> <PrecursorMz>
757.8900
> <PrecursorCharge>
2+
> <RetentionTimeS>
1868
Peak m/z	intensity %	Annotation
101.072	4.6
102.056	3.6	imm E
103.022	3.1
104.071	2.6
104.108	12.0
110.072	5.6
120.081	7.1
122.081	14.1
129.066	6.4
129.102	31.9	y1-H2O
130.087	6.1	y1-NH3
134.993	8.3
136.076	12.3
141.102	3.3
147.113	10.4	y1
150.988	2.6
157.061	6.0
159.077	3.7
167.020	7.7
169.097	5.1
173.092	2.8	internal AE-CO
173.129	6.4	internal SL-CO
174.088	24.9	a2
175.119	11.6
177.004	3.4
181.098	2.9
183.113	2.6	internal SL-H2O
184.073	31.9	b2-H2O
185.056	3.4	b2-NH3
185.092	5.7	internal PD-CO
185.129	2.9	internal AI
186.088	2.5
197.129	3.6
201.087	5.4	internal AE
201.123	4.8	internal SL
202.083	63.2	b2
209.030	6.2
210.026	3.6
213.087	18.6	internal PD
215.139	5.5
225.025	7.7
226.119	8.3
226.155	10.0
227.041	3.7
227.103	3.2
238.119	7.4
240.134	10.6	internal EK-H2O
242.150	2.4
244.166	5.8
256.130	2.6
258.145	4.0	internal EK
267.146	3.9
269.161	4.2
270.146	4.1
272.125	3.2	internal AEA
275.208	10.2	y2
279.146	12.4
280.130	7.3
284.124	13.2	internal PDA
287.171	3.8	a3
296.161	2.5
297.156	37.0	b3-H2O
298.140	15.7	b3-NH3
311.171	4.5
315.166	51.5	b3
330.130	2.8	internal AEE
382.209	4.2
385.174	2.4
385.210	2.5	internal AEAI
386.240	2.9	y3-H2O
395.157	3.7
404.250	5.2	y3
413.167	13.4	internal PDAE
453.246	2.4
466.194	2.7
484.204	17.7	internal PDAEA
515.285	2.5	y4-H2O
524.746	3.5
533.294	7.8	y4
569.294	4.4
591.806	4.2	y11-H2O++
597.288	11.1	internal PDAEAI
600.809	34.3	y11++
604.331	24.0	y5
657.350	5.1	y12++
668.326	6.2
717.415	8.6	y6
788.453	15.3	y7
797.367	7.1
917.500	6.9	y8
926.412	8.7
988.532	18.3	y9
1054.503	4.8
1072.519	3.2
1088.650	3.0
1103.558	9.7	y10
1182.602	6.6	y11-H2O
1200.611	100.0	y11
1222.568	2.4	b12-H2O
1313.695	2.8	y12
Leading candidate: NSLPDAEAIAEEKK
How sure: 99%
Chemical formula: C64H107N17O25
Bonds covered: 12 of 13
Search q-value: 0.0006
Organism: Macrostomum lignano

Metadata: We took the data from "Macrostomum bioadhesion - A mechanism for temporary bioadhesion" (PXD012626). Sample organism: Macrostomum lignano. Sample conditions: strain: DV1. The protease here was trypsin. Instrument: Q Exactive; fragmentation: HCD.